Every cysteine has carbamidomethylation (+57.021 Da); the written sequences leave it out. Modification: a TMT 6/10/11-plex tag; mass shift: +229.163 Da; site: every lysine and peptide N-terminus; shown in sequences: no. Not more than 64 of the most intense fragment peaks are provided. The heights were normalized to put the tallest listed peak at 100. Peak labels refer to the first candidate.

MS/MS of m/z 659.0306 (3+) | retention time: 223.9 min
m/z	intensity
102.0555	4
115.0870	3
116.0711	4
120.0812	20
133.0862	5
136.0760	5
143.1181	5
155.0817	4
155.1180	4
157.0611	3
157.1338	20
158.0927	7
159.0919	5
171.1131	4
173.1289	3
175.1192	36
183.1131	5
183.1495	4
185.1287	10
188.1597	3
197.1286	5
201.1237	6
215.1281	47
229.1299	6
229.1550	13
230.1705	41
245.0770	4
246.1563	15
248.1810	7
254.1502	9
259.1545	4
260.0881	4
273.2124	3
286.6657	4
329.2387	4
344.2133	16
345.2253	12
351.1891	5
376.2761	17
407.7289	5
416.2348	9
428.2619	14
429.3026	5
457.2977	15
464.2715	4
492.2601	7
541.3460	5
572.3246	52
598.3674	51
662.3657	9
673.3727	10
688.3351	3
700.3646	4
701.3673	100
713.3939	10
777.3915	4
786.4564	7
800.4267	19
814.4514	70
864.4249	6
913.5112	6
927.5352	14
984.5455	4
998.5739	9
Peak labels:
102.0555 → immonium E
143.1181 → internal GL-CO
157.1338 → internal LA-CO
158.0927 → y1-NH3+
171.1131 → internal GL
173.1289 → internal LS-CO
175.1192 → y1+
183.1131 → internal LS-H2O
185.1287 → internal LA
201.1237 → internal LS
229.1299 → y2-NH3+
230.1705 → tag ion
245.0770 → internal DE
246.1563 → y2+
260.0881 → internal SDG
344.2133 → b1+
345.2253 → y3+
428.2619 → y4-CH4SO+
429.3026 → a2+
457.2977 → b2+
492.2601 → y4+
541.3460 → y5-CH4SO+
572.3246 → b3+
598.3674 → y6-CH4SO+
662.3657 → y6+
673.3727 → a4+
701.3673 → b4+
713.3939 → y7-CH4SO+
777.3915 → y7+
786.4564 → a5+
800.4267 → y8-CH4SO+
814.4514 → b5+
864.4249 → y8+
913.5112 → y9-CH4SO+
927.5352 → b6+
984.5455 → y10-CH4SO+
998.5739 → b7+
Best hit: NIDEILALSDGLM[Oxidation]VAR (very high, 99%)
Molecular formula: C82[13C]4H148N21[15N]O28S | Calculated mass: 1974.0659 Da | Mass error: +2.1 ppm | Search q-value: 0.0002 | Organism: Emiliania huxleyi | Observed mass: 1974.070 Da | Order taken from the database: G11-L12

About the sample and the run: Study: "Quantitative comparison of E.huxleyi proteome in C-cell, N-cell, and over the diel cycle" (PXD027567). In terms of species, the sample is from Emiliania huxleyi. Protease: trypsin. The instrument was Q Exactive HF, and the fragmentation method was HCD.